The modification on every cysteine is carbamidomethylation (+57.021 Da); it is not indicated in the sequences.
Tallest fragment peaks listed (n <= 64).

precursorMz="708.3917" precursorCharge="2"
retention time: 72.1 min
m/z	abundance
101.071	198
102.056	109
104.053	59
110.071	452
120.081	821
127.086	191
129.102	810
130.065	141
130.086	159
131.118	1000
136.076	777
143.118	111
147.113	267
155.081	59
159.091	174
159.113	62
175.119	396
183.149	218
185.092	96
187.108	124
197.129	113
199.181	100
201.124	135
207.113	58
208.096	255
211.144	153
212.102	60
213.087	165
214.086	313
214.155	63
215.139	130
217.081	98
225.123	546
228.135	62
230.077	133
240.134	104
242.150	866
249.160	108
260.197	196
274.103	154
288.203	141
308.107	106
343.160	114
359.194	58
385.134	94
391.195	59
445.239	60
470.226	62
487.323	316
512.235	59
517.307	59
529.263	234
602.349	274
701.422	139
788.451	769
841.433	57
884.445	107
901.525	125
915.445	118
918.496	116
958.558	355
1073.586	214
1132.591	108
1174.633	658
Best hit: LQTDGISVDNLLK (confident, 99%)
Molecular formula: C61H106N16O22; Matched intensity: 43%; Backbone bonds with an ion: 10 of 12; Protein's organism: Dreissena polymorpha; Neutral mass: 1414.769 Da
Matched peaks: {"y1+": 147.113, "y2+": 260.197, "y4+": 487.323, "y5+": 602.349, "y6+": 701.422, "y7+": 788.451, "y8+": 901.525, "y9+": 958.558, "y10+": 1073.586, "y11+": 1174.633, "b2+": 242.150, "y1-H2O+": 129.102, "y1-NH3+": 130.086, "b2-NH3+": 225.123, "a2+": 214.155, "internal TDG": 274.103, "internal DNL": 343.160, "immonium Q": 101.071}

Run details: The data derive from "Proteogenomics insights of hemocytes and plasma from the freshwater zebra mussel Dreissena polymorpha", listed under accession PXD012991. Derived from Dreissena polymorpha. The protease used was trypsin. What were the spectra measured on? Q Exactive.